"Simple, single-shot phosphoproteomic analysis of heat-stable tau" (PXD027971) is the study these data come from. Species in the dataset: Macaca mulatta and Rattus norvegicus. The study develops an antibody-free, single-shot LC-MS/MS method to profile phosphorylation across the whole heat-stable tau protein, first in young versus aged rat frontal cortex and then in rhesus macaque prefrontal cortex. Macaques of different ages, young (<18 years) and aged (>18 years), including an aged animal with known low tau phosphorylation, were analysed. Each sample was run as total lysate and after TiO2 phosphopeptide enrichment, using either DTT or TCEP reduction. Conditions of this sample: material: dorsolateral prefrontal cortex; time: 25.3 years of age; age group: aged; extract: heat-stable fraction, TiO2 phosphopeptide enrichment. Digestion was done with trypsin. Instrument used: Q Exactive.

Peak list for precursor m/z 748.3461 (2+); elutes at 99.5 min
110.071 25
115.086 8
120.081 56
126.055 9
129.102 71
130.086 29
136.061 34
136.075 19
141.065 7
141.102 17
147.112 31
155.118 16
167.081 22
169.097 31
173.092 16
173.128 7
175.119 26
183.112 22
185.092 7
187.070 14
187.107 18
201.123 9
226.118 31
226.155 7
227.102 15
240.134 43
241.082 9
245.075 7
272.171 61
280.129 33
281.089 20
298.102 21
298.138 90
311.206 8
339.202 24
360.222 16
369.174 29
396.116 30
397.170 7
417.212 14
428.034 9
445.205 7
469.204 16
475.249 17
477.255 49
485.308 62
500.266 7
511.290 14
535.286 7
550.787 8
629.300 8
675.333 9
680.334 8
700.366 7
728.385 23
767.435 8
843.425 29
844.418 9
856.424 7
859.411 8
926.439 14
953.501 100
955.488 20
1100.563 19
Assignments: y1 +K 147.112, y4 +PQI 485.308, y6 +NE 728.385, y8 +PQ 953.501, y8(2+) 477.255, y9 +F 1100.563, y9(2+) 550.787, b2 +S[+79.9663]L 281.089, b3 +D 396.116, y1-H2O 129.102, y1-NH3 130.086, b2-H3PO4 183.112, b3-H3PO4 298.138, b4-H3PO4 445.205, PQI internal 339.202, PQNE internal 469.204, immonium F 120.081
Rank 1: S[+79.9663]LDFPQNEPQIK, 99%
Mods: phosphorylation on S1; Precursor mass error: +1.4 ppm; Share of listed intensity explained: 46%; Cleavages seen: 6 of 11; Order not shown by the fragments: S1-L2, P5-Q6, N7-E8, P9-I11